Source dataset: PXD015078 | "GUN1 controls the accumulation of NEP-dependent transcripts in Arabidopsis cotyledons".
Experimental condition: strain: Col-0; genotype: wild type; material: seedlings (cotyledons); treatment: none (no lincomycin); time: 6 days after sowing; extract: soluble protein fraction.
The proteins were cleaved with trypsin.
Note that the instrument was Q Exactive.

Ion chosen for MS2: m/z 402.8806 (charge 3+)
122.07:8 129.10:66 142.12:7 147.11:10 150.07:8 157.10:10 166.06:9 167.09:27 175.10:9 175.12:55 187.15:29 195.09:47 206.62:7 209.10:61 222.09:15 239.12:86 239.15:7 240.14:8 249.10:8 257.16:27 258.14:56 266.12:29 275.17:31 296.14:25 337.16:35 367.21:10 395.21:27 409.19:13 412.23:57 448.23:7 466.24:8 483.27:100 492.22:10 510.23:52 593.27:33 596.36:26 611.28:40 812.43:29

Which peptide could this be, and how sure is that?
THGVDTLAHQK, 0.99

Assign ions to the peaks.
y1-H2O 129.10; y1 147.11; internal GV 157.10; internal HG-CO 167.09; internal HG 195.09; y3^2 206.62; internal AH 209.10; b2 239.12; y2-H2O 257.16; y2-NH3 258.14; internal HQ 266.12; y2 275.17; b3 296.14; internal AHQ 337.16; b4 395.21; internal HGVD 409.19; y3 412.23; y4-NH3 466.24; y4 483.27; b5-H2O 492.22; b5 510.23; b6-H2O 593.27; y5 596.36; b6 611.28; y7 812.43

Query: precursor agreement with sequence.
The theoretical m/z is 402.8790, which gives an error of +3.9 ppm.

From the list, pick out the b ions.
b2, b3, b4, b5 and b6.

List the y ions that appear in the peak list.
y1, y2, y3, y4, y5 and y7.